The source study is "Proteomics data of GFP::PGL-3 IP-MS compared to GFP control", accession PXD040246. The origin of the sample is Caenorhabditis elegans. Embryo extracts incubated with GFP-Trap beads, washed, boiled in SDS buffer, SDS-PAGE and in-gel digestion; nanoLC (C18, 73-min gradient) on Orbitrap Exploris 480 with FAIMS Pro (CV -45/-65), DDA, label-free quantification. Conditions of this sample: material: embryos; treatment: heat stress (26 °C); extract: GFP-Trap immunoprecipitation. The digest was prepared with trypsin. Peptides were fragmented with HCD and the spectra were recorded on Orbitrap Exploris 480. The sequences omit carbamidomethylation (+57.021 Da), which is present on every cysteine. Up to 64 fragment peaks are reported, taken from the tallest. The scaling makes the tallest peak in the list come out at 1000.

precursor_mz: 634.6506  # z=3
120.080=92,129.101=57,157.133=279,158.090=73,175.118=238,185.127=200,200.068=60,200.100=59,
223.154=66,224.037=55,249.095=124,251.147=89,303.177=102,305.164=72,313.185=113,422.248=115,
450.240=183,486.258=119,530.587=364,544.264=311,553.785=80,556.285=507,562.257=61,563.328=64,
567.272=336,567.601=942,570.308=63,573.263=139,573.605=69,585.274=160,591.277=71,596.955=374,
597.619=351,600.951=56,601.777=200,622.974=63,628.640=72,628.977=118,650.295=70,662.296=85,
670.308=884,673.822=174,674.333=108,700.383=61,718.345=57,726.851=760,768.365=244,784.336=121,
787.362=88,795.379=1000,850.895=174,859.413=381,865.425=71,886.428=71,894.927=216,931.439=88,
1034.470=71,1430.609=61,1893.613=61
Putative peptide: LAQHIHDRYPDFSFR
P(correct): 0.99
Next best: none in contention
Chemical formula: C87H124N26O23
Bond coverage: 11 of 14
Protein match: glutamine--fructose-6-phosphate transaminase (isomerizing) (gfat-1, Q19130)
Measured neutral mass: 1900.930 Da
Assignments:
- 795.379: y12^2+
- 670.308: y10^2+
- 726.851: y11^2+
- 556.285: y4
- 859.413: y13^2+
- 596.955: y14^3+
- 530.587: y12^3+
- 544.264: y8^2+
- 157.133: a2
- 768.365: y6
- 175.118: y1
- 894.927: y14^2+
- 185.127: b2
- 601.777: y9^2+
- 450.240: b4
- 673.822: b11^2+
- 850.895: y13-17^2+
- 486.258: b8^2+
- 628.977: precursor-17^3+
- 422.248: a4
- 313.185: b3
- 120.080: F immonium
- 251.147: int. HI
- 931.439: y7
- 158.090: y1-17
- 628.640: precursor-18^3+
- 305.164: y2-17
- 223.154: int. HI-28
- 563.328: b5
- 700.383: b6
- 200.100: int. AQ
- 718.345: y11-17^2+